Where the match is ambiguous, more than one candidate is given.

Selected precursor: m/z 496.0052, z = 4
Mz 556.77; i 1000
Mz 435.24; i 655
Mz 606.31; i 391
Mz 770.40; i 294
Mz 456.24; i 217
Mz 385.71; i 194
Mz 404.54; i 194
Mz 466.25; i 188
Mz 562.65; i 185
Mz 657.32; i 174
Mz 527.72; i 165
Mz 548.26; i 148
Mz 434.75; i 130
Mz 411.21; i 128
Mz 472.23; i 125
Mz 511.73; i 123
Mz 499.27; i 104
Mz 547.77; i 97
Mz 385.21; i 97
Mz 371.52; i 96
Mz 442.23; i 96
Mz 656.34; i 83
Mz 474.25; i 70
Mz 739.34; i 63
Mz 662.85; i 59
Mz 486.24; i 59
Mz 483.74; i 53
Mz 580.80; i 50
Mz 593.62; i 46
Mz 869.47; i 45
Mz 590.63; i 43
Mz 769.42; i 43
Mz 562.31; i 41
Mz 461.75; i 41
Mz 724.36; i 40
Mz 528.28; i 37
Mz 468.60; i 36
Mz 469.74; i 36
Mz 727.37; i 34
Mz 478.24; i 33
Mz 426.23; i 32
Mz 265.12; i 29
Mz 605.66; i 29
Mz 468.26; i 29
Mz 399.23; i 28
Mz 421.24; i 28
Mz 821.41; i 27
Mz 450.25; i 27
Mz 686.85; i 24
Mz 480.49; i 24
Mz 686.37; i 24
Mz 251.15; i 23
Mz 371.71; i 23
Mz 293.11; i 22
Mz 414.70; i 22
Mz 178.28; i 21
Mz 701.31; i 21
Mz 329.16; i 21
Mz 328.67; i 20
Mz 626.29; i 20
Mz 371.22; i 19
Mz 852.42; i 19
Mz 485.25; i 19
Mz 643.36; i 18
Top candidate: RELQ(deam)ELVQYPVEHPDK [firm, 98%]
Modified residues: deamidation on Q4
Chemical formula: C88H137N23O29
Theoretical neutral mass: 1979.9953 Da
Precursor mass error: -1.8 ppm
Share of listed intensity explained: 64%
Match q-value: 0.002
Protein match: Transitional endoplasmic reticulum ATPase (Vcp, Q01853)
Location: 487-502
Protein's organism: Mus musculus
Order taken from the database: R1-L3, V11-K16
Fragment assignments:
Mz 556.77; i 1000; id y9++
Mz 435.24; i 655; id b7++
Mz 606.31; i 391; id y10++
Mz 770.40; i 294; id b6
Mz 456.24; i 217; id unassigned
Mz 385.71; i 194; id b6++
Mz 404.54; i 194; id y10+++
Mz 466.25; i 188; id unassigned
Mz 562.65; i 185; id unassigned
Mz 657.32; i 174; id b5
Mz 527.72; i 165; id unassigned
Mz 548.26; i 148; id y9-NH3++
Mz 434.75; i 130; id unassigned
Mz 411.21; i 128; id y7++
Mz 472.23; i 125; id unassigned
Mz 511.73; i 123; id unassigned
Mz 499.27; i 104; id b8++
Mz 547.77; i 97; id y9-H2O++
Mz 385.21; i 97; id unassigned
Mz 371.52; i 96; id y9+++
Mz 442.23; i 96; id y11+++
Mz 656.34; i 83; id unassigned
Mz 474.25; i 70; id unassigned
Mz 739.34; i 63; id unassigned
Mz 662.85; i 59; id y11++
Mz 486.24; i 59; id unassigned
Mz 483.74; i 53; id y8-H2O++
Mz 580.80; i 50; id b9++
Mz 593.62; i 46; id unassigned
Mz 869.47; i 45; id b7
Mz 590.63; i 43; id unassigned
Mz 769.42; i 43; id unassigned
Mz 562.31; i 41; id unassigned
Mz 461.75; i 41; id unassigned
Mz 724.36; i 40; id y6
Mz 528.28; i 37; id b4
Mz 468.60; i 36; id unassigned
Mz 469.74; i 36; id unassigned
Mz 727.37; i 34; id y12++
Mz 478.24; i 33; id y4-H2O
Mz 426.23; i 32; id b7-H2O++
Mz 265.12; i 29; id unassigned
Mz 605.66; i 29; id unassigned
Mz 468.26; i 29; id unassigned
Mz 399.23; i 28; id b3
Mz 421.24; i 28; id unassigned
Mz 821.41; i 27; id y7
Mz 450.25; i 27; id unassigned
Mz 686.85; i 24; id unassigned
Mz 480.49; i 24; id unassigned
Mz 686.37; i 24; id unassigned
Mz 251.15; i 23; id unassigned
Mz 371.71; i 23; id unassigned
Mz 293.11; i 22; id unassigned
Mz 414.70; i 22; id unassigned
Mz 178.28; i 21; id unassigned
Mz 701.31; i 21; id unassigned
Mz 329.16; i 21; id b5++
Mz 328.67; i 20; id unassigned
Mz 626.29; i 20; id unassigned
Mz 371.22; i 19; id unassigned
Mz 852.42; i 19; id unassigned
Mz 485.25; i 19; id y12+++
Mz 643.36; i 18; id unassigned

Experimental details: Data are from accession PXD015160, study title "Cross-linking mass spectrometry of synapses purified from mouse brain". The sample analysed here came from Mus musculus. Conditions of this sample: material: hippocampal synaptosomes; treatment: DSSO cross-linking. Enzymatic digestion was performed using trypsin. The fragmentation method was CID, and the measurements were made on LTQ Orbitrap.